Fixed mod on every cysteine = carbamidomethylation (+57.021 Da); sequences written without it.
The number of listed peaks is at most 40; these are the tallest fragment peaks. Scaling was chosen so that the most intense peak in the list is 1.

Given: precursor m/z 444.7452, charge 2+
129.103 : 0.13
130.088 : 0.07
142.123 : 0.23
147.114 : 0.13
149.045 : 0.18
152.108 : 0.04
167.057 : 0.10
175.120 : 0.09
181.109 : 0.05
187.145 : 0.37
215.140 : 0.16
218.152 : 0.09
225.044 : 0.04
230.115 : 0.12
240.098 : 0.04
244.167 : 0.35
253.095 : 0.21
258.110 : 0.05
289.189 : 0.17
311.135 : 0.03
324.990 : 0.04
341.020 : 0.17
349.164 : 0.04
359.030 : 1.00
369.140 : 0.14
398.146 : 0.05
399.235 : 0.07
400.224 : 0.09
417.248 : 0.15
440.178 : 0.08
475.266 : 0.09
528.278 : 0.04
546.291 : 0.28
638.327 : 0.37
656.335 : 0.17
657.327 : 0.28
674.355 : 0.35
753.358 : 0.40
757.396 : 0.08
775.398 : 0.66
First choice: ITQEQAAK, secure, 99%
Modifications: none | Monoisotopic mass: 887.4712 Da | Matched intensity: 49% | Cleavages seen: 7 of 7 | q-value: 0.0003 | Observed mass: 887.476 Da | Stretches of unproven order: none
Fragment annotation:
129.10	y1-H2O
130.09	y1-NH3
147.11	y1
187.15	a2
215.14	b2
218.15	y2
230.12	int. TQ
240.10	int. QE-H2O
258.11	int. QE
289.19	y3
399.24	y4-H2O
400.22	y4-NH3
417.25	y4
528.28	y5-H2O
546.29	y5
656.34	y6-H2O
657.33	y6-NH3
674.36	y6
757.40	y7-H2O
775.40	y7

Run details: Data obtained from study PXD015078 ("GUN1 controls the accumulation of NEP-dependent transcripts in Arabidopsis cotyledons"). The sample under study is from Arabidopsis thaliana. Sample conditions: strain: Col-0; genotype: wild type; material: seedlings (cotyledons); treatment: lincomycin; time: 6 days after sowing; extract: soluble protein fraction. Protease for the digest: trypsin. Acquisition instrument: Q Exactive.